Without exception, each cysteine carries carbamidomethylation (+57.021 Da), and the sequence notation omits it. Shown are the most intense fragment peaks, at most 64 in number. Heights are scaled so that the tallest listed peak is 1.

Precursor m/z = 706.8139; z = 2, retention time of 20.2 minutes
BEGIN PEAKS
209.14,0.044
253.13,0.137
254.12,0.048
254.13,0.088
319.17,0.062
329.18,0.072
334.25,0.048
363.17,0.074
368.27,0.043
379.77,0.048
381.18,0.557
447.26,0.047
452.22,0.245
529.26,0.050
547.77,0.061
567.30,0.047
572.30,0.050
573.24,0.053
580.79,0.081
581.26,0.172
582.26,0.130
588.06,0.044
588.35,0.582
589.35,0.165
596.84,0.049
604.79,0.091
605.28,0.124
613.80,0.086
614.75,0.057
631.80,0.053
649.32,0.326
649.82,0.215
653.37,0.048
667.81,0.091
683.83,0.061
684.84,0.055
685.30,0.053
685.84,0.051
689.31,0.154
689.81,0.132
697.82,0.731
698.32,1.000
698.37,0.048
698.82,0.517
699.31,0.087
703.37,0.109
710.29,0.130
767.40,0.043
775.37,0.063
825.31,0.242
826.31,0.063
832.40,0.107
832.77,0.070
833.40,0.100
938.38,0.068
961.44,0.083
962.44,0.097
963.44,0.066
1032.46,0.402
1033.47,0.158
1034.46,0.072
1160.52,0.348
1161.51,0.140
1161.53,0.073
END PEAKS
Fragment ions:
319.17: y2 +NW
588.35: y4 +LR
703.37: y5 +D
832.40: y6 +E
961.44: y7 +E
1032.46: y8 +A
1160.52: y9 +Q
580.79: y9^2
649.32: y10^2 +H
253.13: b2 +DH
381.18: b3 +Q
452.22: b4 +A
581.26: b5 +E
710.29: b6 +E
825.31: b7 +D
938.38: b8 +L
604.79: b10^2 +RN
685.30: y5-18
363.17: b3-18
697.82: precursor-18^2
589.35: y4 13C
826.31: b7 13C
1033.47: y8 13C
1161.51: y9 13C
Match: DHQAEEDLRNW
Match confidence: 99%
Elemental formula: C59H85N19O22
Theoretical neutral mass: 1411.6117 Da
Error: +1.1 ppm
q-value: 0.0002
Protein: Calponin-3 (CNN3, Q15417)
Location: 25-35
Taxon: Homo sapiens
Precursor neutral mass: 1411.613 Da
Order not fixed by the main ion series: none

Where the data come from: The sample was obtained from Homo sapiens. Conditions of this sample: material: neural retina; clinical group: healthy (no visual impairment). Proteins were subjected to digestion with chymotrypsin. Instrument of acquisition: timsTOF Pro 2. Expect fragment mass errors of up to 0.5 m/z.